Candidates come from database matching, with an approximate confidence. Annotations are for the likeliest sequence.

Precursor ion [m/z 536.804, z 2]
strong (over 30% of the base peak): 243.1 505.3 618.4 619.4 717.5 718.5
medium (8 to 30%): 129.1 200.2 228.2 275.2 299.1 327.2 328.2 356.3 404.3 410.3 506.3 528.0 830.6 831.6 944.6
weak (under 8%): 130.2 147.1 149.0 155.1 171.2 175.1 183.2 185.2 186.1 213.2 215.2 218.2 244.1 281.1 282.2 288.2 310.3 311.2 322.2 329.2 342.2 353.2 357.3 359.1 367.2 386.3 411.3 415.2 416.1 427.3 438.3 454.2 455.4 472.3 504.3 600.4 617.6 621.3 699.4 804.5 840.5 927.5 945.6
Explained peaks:
- y1, 147.1
- y2, 218.2
- y3, 275.2
- y4, 404.3
- y5, 505.3
- y6, 618.4
- y7, 717.5
- y8, 830.6
- y9, 944.6
- b2, 129.1
- b3, 243.1
- b4, 356.3
- b5, 455.4
- y2-H2O, 200.2
- y4-H2O, 386.3
- y6-H2O, 600.4
- y7-H2O, 699.4
- b5-NH3, 438.3
- a3, 215.2
- a4, 328.2
- a5, 427.3
- precursor-H2O^2, 528.0
- b4+i, 357.3
- y5+i, 506.3
- y6+i, 619.4
- y7+i, 718.5
- y8+i, 831.6
- y9+i, 945.6
First choice: GANLVLTEGAK (99%)
Modifications: none
Calculated monoisotopic mass: 1071.5924 Da
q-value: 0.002
Cleavage: one end was not made by the enzyme
Order not fixed by the main ion series: G1-A2

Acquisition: Proteolysis: trypsin. Mass spectrometer: Orbitrap Fusion. Fragmentation method: HCD. Fragment m/z values are accurate only to about 0.5.